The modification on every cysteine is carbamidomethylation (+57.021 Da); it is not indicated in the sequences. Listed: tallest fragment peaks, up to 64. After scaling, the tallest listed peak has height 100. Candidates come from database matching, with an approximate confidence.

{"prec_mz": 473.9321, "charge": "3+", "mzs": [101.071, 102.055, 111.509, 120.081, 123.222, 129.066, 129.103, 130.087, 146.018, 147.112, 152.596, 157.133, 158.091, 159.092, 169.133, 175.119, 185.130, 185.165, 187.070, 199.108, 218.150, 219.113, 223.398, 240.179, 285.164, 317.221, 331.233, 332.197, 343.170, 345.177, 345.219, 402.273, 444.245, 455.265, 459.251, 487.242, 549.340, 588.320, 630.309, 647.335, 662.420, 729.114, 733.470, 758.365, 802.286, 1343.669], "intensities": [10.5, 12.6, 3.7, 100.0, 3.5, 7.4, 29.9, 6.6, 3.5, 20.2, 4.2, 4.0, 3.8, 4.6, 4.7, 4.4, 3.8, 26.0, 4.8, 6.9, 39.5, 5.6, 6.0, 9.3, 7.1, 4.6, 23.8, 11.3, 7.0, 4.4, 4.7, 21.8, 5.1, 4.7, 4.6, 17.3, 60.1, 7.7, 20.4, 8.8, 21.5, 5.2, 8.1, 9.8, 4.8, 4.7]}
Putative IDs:
1. KSEVGEQLFALAK - secure
Modifications: none; Molecular formula: C64H106N16O20; Matched intensity: 71%; Protein: Aspartate--tRNA(Asp/Asn) ligase (aspS2, A0A060HJF1); Location: 102-114; Species: Nitrososphaera viennensis; Measured neutral mass: 1418.774 Da
Identified fragments:
101.07,Imm-Q
102.06,Imm-E
120.08,Imm-F
129.10,y1-H2O
130.09,y1-NH3
147.11,y1
157.13,internal AL-CO
185.13,internal AL
187.07,internal GE
199.11,b2-NH3
218.15,y2
219.11,internal FA
331.23,y3
332.20,internal LFA
345.18,b3
402.27,y4
444.25,b4
549.34,y5
630.31,b6
662.42,y6
758.37,b7

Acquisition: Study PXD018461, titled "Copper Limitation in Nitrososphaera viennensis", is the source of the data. The sample was taken from Nitrososphaera viennensis EN76. Sample details: strain: EN76; material: cells; treatment: copper limitation (TETA chelator); time: 13 days; extract: TRIzol protein extract. Enzyme used for proteolysis: trypsin. The data come from Q Exactive Plus. Processing: isotope clusters collapsed and converted to charge 1; other peaks left as measured.